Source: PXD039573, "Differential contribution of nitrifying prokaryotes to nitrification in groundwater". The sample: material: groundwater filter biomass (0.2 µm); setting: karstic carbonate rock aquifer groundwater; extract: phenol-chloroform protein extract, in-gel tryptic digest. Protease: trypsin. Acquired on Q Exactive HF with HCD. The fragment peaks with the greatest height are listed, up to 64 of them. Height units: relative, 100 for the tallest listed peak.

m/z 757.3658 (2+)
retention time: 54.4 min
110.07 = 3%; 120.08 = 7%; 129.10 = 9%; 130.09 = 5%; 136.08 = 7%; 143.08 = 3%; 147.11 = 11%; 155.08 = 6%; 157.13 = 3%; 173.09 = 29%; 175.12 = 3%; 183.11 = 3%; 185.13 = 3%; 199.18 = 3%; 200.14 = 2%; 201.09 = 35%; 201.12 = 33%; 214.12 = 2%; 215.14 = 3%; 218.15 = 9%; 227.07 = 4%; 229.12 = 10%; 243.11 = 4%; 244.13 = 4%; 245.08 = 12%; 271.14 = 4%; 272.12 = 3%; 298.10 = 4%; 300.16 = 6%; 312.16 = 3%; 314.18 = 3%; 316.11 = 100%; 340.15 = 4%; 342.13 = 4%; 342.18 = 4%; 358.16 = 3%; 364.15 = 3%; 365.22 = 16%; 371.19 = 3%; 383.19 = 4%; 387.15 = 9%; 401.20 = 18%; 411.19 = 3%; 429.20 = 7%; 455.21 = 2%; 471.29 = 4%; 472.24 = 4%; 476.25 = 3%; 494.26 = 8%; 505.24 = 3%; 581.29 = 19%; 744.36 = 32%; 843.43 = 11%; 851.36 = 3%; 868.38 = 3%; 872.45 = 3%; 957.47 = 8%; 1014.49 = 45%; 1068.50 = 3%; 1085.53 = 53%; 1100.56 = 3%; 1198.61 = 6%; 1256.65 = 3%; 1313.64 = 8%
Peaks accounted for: 147.11 = y1, 218.15 = y2, 365.22 = y3, 494.26 = y4, 581.29 = y5, 744.36 = y6, 843.43 = y7, 957.47 = y8, 1014.49 = y9, 1085.53 = y10, 1198.61 = y11, 1313.64 = y12, 201.09 = b2, 316.11 = b3, 429.20 = b4, 129.10 = y1-H2O, 130.09 = y1-NH3, 200.14 = y2-H2O, 201.12 = y2-NH3, 476.25 = y4-H2O, 1068.50 = y10-NH3, 298.10 = b3-H2O, 411.19 = b4-H2O, 173.09 = a2, 401.20 = a4, 157.13 = int. IA-CO, 185.13 = int. IA, 214.12 = int. NV, 227.07 = int. ED-H2O, 229.12 = int. DI, 243.11 = int. AGN, 245.08 = int. ED, 271.14 = int. GNV, 300.16 = int. DIA, 340.15 = int. EDI-H2O, 342.18 = int. AGNV, 358.16 = int. EDI, 364.15 = int. SEF, 120.08 = immonium F, 136.08 = immonium Y
Proposed peptide: AEDIAGNVYSEFAK, probability 99%
Calculated monoisotopic mass: 1512.7096 Da
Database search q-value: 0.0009
Stretches of unproven order: A1-E2